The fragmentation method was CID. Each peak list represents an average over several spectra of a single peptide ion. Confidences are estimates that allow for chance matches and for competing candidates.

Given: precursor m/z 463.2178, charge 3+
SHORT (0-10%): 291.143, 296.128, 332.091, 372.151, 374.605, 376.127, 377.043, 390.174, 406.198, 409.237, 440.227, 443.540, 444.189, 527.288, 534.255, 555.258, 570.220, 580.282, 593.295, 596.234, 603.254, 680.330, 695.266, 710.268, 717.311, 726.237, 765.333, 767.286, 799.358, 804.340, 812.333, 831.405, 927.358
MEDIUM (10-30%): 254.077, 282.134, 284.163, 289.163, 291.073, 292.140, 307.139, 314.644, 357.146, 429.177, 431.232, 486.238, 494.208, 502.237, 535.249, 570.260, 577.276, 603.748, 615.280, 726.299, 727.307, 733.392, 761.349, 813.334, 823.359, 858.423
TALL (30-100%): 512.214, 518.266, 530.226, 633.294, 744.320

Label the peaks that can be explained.
284.16 is y2 +HK | 431.23 is y3 +F | 518.27 is y4 +S | 633.29 is y5 +N(deam) | 761.35 is y6 +Q | 858.42 is y7 +P | 577.28 is y10++ +HGT | 372.15 is b3 +SFH | 429.18 is b4 +G | 530.23 is b5 +T | 615.28 is y5-H2O | 744.32 is y6-NH3 | 512.21 is b5-H2O | 502.24 is a5 | 296.13 is int HGT

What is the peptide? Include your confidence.
SFHGTPQN(deam)SFHK - confident

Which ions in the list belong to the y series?
y2, y3, y4, y5, y6, y7 and y10.

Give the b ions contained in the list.
b3, b4 and b5.